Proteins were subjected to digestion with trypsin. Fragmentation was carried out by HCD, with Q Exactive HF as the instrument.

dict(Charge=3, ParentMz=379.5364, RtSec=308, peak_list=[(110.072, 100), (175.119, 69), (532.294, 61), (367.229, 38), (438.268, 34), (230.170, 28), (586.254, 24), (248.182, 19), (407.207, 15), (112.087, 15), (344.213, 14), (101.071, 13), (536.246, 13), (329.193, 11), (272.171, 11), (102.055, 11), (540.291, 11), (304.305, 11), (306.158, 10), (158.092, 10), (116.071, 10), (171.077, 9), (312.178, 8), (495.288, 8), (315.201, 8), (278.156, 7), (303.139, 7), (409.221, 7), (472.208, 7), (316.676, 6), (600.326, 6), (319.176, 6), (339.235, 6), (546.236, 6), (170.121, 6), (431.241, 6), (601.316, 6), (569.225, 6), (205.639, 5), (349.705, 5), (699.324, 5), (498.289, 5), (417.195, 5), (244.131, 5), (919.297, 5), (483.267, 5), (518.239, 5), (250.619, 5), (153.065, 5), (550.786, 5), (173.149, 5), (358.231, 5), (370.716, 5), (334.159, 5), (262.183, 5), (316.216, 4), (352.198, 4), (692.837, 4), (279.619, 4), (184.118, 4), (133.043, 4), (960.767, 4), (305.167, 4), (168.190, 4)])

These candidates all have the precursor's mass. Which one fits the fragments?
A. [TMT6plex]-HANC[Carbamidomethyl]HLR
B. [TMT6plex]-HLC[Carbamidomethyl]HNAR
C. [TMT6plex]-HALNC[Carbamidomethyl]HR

C, i.e. [TMT6plex]-HALNC[Carbamidomethyl]HR. Matching the b and y ions to the spectrum gives 5 for A, 3 for B and 7 for C.

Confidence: very high
Peaks accounted for: immonium H at 110.07; immonium R-NH3 at 112.09; immonium C(cam) at 133.04; y1-NH3 at 158.09; y1 at 175.12; b1++ at 184.12; whole tag at 230.17; y2 at 312.18; a1 at 339.24; b1 at 367.23; b2 at 438.27; y3 at 472.21; y4-NH3 at 569.23; y4 at 586.25